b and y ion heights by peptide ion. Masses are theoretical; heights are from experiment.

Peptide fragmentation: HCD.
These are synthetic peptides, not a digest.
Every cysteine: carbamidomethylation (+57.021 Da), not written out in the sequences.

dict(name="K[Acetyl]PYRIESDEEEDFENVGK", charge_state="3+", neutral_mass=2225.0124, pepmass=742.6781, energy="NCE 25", ions=[(1397.570, 10.0, "y12+"), (1289.601, 19.0, "b10+"), (1160.558, 31.0, "b9+"), (1066.469, 32.0, "y9+"), (1031.516, 25.0, "b8+"), (1028.461, 100.0, "y17++"), (979.934, 35.0, "y16++"), (962.416, 23.0, "b15++"), (937.426, 80.0, "y8+"), (916.489, 11.0, "b7+"), (840.873, 9.0, "b13++"), (829.457, 19.0, "b6+"), (808.384, 77.0, "y7+"), (767.339, 71.0, "b12++"), (709.825, 50.0, "b11++"), (693.357, 35.0, "y6+"), (645.304, 87.0, "b10++"), (580.783, 79.0, "b9++"), (546.288, 28.0, "y5+"), (516.261, 76.0, "b8++"), (458.748, 7.0, "b7++"), (417.246, 25.0, "y4+"), (415.232, 27.0, "b6++"), (303.203, 18.0, "y3+"), (204.134, 55.0, "y2+"), (147.113, 23.0, "y1+")])

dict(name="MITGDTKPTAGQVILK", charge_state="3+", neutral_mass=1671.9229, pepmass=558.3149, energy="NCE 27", ions=[(926.567, 17.0, "y9+"), (771.448, 12.0, "y15++"), (728.466, 1.0, "y7+"), (714.906, 100.0, "y14++"), (664.383, 12.0, "y13++"), (657.429, 1.0, "y6+"), (635.872, 3.0, "y12++"), (578.358, 6.0, "y11++"), (527.835, 1.0, "y10++"), (463.787, 4.0, "y9++"), (346.180, 2.0, "b3+"), (260.197, 3.0, "y2+"), (245.132, 14.0, "b2+"), (147.113, 2.0, "y1+")])

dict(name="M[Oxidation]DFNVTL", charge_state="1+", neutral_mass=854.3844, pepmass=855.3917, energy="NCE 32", ions=[(724.297, 7.0, "b6+"), (623.249, 79.0, "b5+"), (524.181, 92.0, "b4+"), (410.138, 100.0, "b3+"), (263.070, 98.0, "b2+"), (233.150, 11.0, "y2+")])

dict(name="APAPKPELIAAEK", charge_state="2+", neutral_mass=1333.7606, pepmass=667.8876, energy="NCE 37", ions=[(1166.678, 13.0, "y11+"), (1095.641, 31.0, "y10+"), (1059.620, 5.0, "b11+"), (998.588, 12.0, "y9+"), (988.583, 6.0, "b10+"), (917.545, 7.0, "b9+"), (870.493, 100.0, "y8+"), (804.461, 17.0, "b8+"), (773.440, 4.0, "y7+"), (691.377, 4.0, "b7+"), (644.398, 7.0, "y6+"), (632.369, 11.0, "y12++"), (583.843, 7.0, "y11++"), (548.324, 14.0, "y10++"), (531.314, 8.0, "y5+"), (499.798, 7.0, "y9++"), (465.282, 4.0, "b5+"), (459.276, 5.0, "b9++"), (435.750, 15.0, "y8++"), (418.230, 26.0, "y4+"), (402.734, 5.0, "b8++"), (347.193, 13.0, "y3+"), (276.155, 22.0, "y2+"), (240.134, 21.0, "b3+"), (169.097, 68.0, "b2+"), (147.113, 39.0, "y1+")])

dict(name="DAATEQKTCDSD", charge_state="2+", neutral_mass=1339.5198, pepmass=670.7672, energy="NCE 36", ions=[(1083.426, 11.0, "y9+"), (982.378, 9.0, "y8+"), (853.336, 14.0, "y7+"), (725.277, 25.0, "y6+"), (597.182, 7.0, "y5+"), (496.134, 7.0, "y4+"), (359.156, 16.0, "b4+"), (258.108, 28.0, "b3+"), (221.077, 19.0, "y2+"), (187.071, 100.0, "b2+"), (134.045, 15.0, "y1+")])

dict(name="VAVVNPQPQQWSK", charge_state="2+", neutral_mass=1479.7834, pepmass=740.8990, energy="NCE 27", ions=[(1310.685, 2.0, "y11+"), (1211.617, 15.0, "y10+"), (1112.548, 41.0, "y9+"), (998.505, 100.0, "y8+"), (901.453, 6.0, "y7+"), (773.394, 53.0, "y6+"), (708.404, 3.0, "b7+"), (691.365, 4.0, "y12++"), (676.341, 1.0, "y5+"), (655.846, 3.0, "y11++"), (606.312, 2.0, "y10++"), (580.345, 2.0, "b6+"), (556.778, 14.0, "y9++"), (548.283, 7.0, "y4+"), (499.756, 30.0, "y8++"), (483.293, 16.0, "b5+"), (451.230, 2.0, "y7++"), (420.224, 9.0, "y3+"), (369.250, 15.0, "b4+"), (270.181, 62.0, "b3+"), (234.145, 9.0, "y2+"), (171.113, 30.0, "b2+"), (147.113, 3.0, "y1+")])

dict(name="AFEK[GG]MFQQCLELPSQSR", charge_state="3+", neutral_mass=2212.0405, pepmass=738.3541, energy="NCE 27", ions=[(1345.653, 4.0, "y11+"), (1217.594, 7.0, "y10+"), (1124.519, 4.0, "b8+"), (1089.536, 13.0, "y9+"), (997.975, 4.0, "y15++"), (996.461, 7.0, "b7+"), (933.453, 6.0, "y14++"), (929.505, 18.0, "y8+"), (868.402, 8.0, "b6+"), (816.421, 41.0, "y7+"), (721.334, 10.0, "b5+"), (687.378, 32.0, "y6+"), (642.779, 3.0, "b9++"), (609.301, 2.0, "y10++"), (590.293, 7.0, "b4+"), (574.294, 100.0, "y5+"), (562.763, 3.0, "b8++"), (477.242, 6.0, "y4+"), (390.210, 4.0, "y3+"), (348.155, 3.0, "b3+"), (344.193, 5.0, "y6++"), (287.651, 14.0, "y5++"), (262.151, 4.0, "y2+"), (219.113, 8.0, "b2+"), (175.119, 6.0, "y1+")])

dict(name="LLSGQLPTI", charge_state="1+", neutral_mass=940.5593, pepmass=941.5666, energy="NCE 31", ions=[(715.398, 1.0, "y7+"), (709.424, 2.0, "b7+"), (612.372, 46.0, "b6+"), (499.287, 100.0, "b5+"), (443.286, 31.0, "y4+"), (371.229, 6.0, "b4+"), (330.202, 87.0, "y3+"), (314.207, 10.0, "b3+"), (233.150, 12.0, "y2+"), (227.175, 26.0, "b2+")])

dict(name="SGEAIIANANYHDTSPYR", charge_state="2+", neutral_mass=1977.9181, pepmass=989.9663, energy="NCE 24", ions=[(1634.792, 7.0, "y14+"), (1544.698, 9.0, "b15+"), (1521.708, 63.0, "y13+"), (1457.666, 10.0, "b14+"), (1408.624, 100.0, "y12+"), (1356.618, 14.0, "b13+"), (1337.587, 62.0, "y11+"), (1241.591, 14.0, "b12+"), (1223.544, 29.0, "y10+"), (1152.507, 38.0, "y9+"), (1104.532, 10.0, "b11+"), (1038.464, 19.0, "y8+"), (946.450, 3.0, "y17++"), (941.469, 7.0, "b10+"), (917.940, 8.0, "y16++"), (875.401, 31.0, "y7+"), (853.418, 21.0, "y15++"), (827.426, 15.0, "b9+"), (817.900, 20.0, "y14++"), (761.358, 37.0, "y13++"), (756.389, 5.0, "b8+"), (738.342, 31.0, "y6+"), (704.816, 21.0, "y12++"), (669.297, 6.0, "y11++"), (642.346, 27.0, "b7+"), (623.315, 36.0, "y5+"), (571.309, 39.0, "b6+"), (522.267, 17.0, "y4+"), (458.225, 83.0, "b5+"), (435.235, 27.0, "y3+"), (345.140, 73.0, "b4+"), (274.103, 13.0, "b3+"), (175.119, 8.0, "y1+"), (145.061, 1.0, "b2+")])

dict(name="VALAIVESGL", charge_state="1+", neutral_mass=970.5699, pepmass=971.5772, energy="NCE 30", ions=[(783.461, 2.0, "b8+"), (696.429, 6.0, "b7+"), (617.350, 2.0, "y6+"), (567.386, 13.0, "b6+"), (504.266, 6.0, "y5+"), (468.318, 53.0, "b5+"), (405.198, 3.0, "y4+"), (355.234, 100.0, "b4+"), (284.197, 41.0, "b3+"), (276.155, 7.0, "y3+"), (189.123, 2.0, "y2+"), (171.113, 5.0, "b2+"), (132.102, 1.0, "y1+")])

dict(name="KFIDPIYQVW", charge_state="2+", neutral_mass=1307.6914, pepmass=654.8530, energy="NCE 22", ions=[(1104.609, 100.0, "b9+"), (1005.540, 88.0, "b8+"), (920.451, 7.0, "y7+"), (877.482, 21.0, "b7+"), (805.424, 10.0, "y6+"), (714.419, 31.0, "b6+"), (601.334, 3.0, "b5+"), (595.287, 8.0, "y4+"), (552.808, 41.0, "b9++"), (504.282, 15.0, "b4+"), (503.274, 30.0, "b8++"), (439.245, 11.0, "b7++"), (432.224, 7.0, "y3+"), (389.255, 8.0, "b3+"), (304.166, 49.0, "y2+"), (205.097, 81.0, "y1+")])